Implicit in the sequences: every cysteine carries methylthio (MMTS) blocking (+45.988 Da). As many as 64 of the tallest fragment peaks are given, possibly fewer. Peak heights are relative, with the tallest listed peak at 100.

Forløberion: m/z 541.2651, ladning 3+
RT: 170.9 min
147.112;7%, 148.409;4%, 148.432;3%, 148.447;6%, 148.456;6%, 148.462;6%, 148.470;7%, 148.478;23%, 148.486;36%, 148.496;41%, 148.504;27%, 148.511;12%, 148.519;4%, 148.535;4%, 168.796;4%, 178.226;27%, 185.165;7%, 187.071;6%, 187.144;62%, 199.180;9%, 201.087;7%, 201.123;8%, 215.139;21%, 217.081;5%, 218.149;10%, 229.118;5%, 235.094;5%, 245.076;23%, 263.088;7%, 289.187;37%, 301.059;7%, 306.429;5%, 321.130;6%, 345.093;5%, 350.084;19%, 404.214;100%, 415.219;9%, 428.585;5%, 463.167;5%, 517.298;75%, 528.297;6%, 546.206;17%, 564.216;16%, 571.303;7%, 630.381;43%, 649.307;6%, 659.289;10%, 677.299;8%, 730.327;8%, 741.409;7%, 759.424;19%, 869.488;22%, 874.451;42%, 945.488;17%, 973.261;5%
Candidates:
* TIAECLADELIN[+0.9840]AAK	99%
Modifications: deamidation on N12; Error: -0.3 ppm; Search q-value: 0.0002; Source protein: Small ribosomal subunit protein uS7 (Rps5, P97461); Location: 168-182; Protein's organism: Mus musculus
Identified fragments: 147.112: y1, 187.071: int. AD, 187.144: a2, 201.087: int. AE, 201.123: y2-NH3, 215.139: b2, 217.081: int. DE-CO, 218.149: y2, 229.118: int. IN[+0.9840], 235.094: int. CL-CO, 245.076: int. DE, 263.088: int. CL, 289.187: y3, 350.084: int. AEC, 404.214: y4, 415.219: b4, 463.167: int. IAEC, 517.298: y5, 546.206: b5-H2O, 564.216: b5, 630.381: y6, 649.307: a6, 659.289: b6-H2O, 677.299: b6, 730.327: b7-H2O, 741.409: y7-H2O, 759.424: y7, 874.451: y8, 945.488: y9

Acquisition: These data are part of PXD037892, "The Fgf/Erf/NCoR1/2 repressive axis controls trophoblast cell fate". organism=Mus musculus. Sample conditions: strain: TSGFP trophoblast stem cell line; material: trophoblast stem cells; genotype: Tbl1x-3xFlag overexpression; treatment: PD0325901; dose: 3 µM; extract: anti-FLAG co-immunoprecipitation of nuclear extract, on-bead digest; method: Orbitrap Fusion Lumos. Protease: trypsin. Fragmentation method: HCD.